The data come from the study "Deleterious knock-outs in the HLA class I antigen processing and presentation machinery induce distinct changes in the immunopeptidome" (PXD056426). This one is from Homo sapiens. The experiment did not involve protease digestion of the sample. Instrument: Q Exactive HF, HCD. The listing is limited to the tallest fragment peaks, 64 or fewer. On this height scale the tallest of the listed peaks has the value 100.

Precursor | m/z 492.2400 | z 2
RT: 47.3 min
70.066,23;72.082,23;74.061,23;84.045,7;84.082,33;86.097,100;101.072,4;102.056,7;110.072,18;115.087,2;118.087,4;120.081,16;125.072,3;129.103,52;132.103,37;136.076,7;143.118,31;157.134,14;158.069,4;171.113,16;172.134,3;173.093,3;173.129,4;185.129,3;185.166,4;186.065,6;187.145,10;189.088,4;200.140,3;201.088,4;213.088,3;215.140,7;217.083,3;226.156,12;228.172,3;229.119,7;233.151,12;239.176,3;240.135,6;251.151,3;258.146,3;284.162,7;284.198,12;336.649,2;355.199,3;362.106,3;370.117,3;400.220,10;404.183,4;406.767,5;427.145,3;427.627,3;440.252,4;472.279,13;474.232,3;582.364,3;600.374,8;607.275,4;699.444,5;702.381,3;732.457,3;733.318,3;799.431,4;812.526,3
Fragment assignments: 74.061: a1, 86.097: immonium L/I, 132.103: y1, 136.076: immonium Y, 187.145: a2, 215.140: b2, 233.151: y2, 474.232: b4-H2O, 607.275: b5, 733.318: b7-H2O
Interpretation: TLNYDGSTI
Reliability: 95%
Modifications: none
Elemental formula: C42H66N10O17
Theoretical neutral mass: 982.4607 Da
Mass error: +4.8 ppm
Matched intensity: 32%
Bonds covered: 4 of 8
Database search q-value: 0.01
Protein: Cell adhesion molecule DSCAM (DSCAM, O60469)